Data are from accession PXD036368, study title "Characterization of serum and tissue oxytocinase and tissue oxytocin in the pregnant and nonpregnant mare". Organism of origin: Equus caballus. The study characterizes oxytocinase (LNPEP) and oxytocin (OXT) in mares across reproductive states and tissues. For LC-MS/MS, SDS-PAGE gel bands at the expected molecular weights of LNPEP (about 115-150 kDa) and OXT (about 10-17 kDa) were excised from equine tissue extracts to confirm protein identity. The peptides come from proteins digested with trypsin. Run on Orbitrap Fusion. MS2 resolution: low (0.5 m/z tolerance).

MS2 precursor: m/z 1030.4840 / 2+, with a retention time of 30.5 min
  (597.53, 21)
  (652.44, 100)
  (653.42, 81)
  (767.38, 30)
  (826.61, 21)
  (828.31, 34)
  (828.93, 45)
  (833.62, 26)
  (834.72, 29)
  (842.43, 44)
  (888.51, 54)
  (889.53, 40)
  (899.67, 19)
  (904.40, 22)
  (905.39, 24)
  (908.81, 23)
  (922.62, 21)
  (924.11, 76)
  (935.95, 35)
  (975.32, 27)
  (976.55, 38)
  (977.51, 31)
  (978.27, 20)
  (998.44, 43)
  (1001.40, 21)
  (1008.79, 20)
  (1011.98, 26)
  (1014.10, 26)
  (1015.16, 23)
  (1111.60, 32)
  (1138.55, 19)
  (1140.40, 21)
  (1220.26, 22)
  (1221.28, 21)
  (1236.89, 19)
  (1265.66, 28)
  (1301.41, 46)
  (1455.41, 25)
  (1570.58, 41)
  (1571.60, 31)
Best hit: NVYIN(+0.98)GIM(+15.99)YSPVSNTNEK
Confidence: fairly high, 90%
Precursor error: -1.6 ppm
Explained intensity: 30%
Bonds covered: 6 of 17
From protein: Alpha-2-macroglobulin (A2M, F6RI47)
Marked peaks:
  842.43 y15++
  888.51 y8
  889.53 y8 M+1
  904.40 b8-H2O
  905.39 b8-NH3
  924.11 y16++
  975.32 y9
  1138.55 y10
  1455.41 y13 or b13
  1570.58 y14
  1571.60 y14 M+1